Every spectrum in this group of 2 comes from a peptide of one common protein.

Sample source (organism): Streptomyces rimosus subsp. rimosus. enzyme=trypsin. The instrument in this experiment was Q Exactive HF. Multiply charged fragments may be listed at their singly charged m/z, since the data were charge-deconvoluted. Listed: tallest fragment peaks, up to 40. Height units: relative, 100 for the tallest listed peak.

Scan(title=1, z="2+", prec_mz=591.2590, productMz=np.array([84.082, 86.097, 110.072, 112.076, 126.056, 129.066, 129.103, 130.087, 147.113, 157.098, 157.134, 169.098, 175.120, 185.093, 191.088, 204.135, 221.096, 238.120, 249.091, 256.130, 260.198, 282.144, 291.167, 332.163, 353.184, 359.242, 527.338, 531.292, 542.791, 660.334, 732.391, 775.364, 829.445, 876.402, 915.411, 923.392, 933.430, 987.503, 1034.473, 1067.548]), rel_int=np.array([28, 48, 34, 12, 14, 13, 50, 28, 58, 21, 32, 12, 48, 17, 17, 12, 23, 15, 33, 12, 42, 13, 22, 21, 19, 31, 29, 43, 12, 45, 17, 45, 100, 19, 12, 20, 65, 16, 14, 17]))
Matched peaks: 175.120 [y1 +R]; 359.242 [y3 +AL]; 531.292 [y5 +GD]; 660.334 [y6 +E]; 775.364 [y7 +D]; 876.402 [y8 +T]; 933.430 [y9 +G]; 1034.473 [y10 +T]; 249.091 [b2 +M[Oxidation]T]; 185.093 [b2-CH4SO]; 221.096 [a2]; 86.097 [imm L/I]
Peptide call: M[Oxidation]TGTDEGDALR - 99%

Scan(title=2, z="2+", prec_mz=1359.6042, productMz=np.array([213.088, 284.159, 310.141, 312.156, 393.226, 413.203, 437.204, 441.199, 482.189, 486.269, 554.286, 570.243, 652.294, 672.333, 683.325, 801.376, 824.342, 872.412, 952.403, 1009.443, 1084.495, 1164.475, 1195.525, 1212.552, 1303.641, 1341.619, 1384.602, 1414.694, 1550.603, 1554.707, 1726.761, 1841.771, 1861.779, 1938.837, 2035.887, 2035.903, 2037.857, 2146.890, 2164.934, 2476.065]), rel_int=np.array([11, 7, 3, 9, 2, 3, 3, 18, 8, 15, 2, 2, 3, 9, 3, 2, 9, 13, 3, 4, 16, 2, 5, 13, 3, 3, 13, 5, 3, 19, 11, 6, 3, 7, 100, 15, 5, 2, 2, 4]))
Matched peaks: 486.269 [y4]; 672.333 [y6 +GE]; 801.376 [y7 +E]; 872.412 [y8 +A]; 1084.495 [y10 +PD]; 1212.552 [y11 +Q]; 1384.602 [y13 +GD]; 1554.707 [y15 +GI]; 1726.761 [y17 +GD]; 1841.771 [y18 +D]; 1938.837 [y19 +P]; 2035.887 [y20 +P]; 2164.934 [y21 +E]; 2476.065 [y24 +PDV]; 554.286 [b5]; 683.325 [b6 +E]; 1195.525 [y11-NH3]; 1009.443 [y20-H2O 2+]; 437.204 [b4-H2O]; 213.088 [PD internal]; 310.141 [PPD internal]; 312.156 [PDV internal]; 441.199 [PDVE internal]; 482.189 [PPDGD internal]
Peptide call: ELPDVEPPDGDGIGDQPDAEGEPVDR - 99%

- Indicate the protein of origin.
  DUF5709 domain-containing protein (SRIMR7_36685, A0ABY3ZE97).

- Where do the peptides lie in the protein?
  ELPDVEPPDGDGIGDQPDAEGEPVDR (76-101), MTGTDEGDALR (111-121).

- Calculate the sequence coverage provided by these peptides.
  Coverage = 37/155 residues = 24%.